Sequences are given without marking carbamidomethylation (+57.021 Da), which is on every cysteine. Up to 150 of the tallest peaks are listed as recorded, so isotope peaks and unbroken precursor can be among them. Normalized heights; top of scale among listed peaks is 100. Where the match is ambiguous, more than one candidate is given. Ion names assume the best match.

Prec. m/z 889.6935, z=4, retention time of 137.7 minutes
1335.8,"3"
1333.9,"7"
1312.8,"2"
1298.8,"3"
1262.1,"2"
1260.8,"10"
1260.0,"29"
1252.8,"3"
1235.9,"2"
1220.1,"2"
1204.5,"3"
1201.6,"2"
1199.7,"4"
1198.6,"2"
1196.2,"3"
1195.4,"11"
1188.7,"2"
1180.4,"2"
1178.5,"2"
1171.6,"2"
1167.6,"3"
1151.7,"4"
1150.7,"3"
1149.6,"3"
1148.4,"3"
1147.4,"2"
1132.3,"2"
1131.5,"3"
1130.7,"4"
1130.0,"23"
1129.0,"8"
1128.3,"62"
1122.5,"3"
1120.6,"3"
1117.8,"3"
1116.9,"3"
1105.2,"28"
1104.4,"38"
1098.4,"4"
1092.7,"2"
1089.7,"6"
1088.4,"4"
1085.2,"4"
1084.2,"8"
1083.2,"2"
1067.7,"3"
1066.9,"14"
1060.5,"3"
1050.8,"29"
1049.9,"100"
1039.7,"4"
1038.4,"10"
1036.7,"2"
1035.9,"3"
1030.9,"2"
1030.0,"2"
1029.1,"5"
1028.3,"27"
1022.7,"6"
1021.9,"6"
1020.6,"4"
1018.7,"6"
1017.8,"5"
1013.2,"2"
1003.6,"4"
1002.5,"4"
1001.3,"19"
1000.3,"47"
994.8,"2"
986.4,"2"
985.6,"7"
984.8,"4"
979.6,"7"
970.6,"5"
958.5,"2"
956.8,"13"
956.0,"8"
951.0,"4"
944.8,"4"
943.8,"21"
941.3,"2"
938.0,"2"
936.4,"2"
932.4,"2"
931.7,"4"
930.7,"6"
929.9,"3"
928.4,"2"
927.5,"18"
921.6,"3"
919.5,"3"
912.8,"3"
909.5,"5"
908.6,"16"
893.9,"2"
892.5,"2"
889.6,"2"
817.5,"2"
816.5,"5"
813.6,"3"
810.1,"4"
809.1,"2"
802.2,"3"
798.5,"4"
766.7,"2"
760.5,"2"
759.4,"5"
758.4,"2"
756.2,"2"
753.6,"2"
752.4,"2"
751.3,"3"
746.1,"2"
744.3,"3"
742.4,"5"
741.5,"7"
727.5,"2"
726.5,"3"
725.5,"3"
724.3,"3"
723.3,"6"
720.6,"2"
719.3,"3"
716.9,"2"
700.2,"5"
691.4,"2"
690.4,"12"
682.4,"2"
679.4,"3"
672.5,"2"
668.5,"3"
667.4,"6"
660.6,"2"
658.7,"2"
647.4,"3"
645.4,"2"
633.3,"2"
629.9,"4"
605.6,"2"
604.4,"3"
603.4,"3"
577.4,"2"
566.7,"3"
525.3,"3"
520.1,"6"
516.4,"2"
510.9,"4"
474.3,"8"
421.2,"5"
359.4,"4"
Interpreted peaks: [(359.4, "y3+ +LAR"), (603.4, "y5+ +ED"), (690.4, "y6+ +S"), (1038.4, "y10+"), (1167.6, "y11+ +E"), (892.5, "b9+"), (979.6, "b10+ +S"), (943.8, "b18++"), (1000.3, "b19++ +I"), (1049.9, "b20++ +V"), (1130.0, "b21++ +C"), (1195.4, "b22++ +M"), (1260.0, "b23++ +E"), (908.6, "b25+++ +FG"), (927.5, "b26+++ +G"), (1028.3, "b29+++ +SSE"), (1104.4, "b31+++ +DL"), (1128.3, "b32+++ +A"), (1066.9, "b30+++ or y19-NH3++"), (691.4, "y6+ 13C")]
Candidate: ILGAHM(ox)VGPSVSELIHEVIVCMEFGGSSEDLAR
Match probability: 99%
Not ruled out: -
PTMs: oxidation on M6
Formula: C153H247N41O50S3
Precursor error: +6.8 ppm
Share of listed intensity explained: 46%
Bond coverage: 16 of 32
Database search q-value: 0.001
From protein: Dihydrolipoyl dehydrogenase (B9G79_05640, A0A1Z3N6K9)
Protein's organism: Bdellovibrio bacteriovorus
Neutral mass: 3554.745 Da

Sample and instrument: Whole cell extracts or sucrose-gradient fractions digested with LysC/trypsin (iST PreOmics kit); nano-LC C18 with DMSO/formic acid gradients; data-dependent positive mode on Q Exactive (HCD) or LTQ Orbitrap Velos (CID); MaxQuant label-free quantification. The sample: organism: Bdellovibrio bacteriovorus; material: cells; extract: sucrose gradient top fraction (soluble cytosolic proteins); method: LTQ Orbitrap Velos, CID, 120 min stepped gradient. For digestion, trypsin was used. Precursor fragmentation: CID. Expect fragment mass errors of up to 0.5 m/z.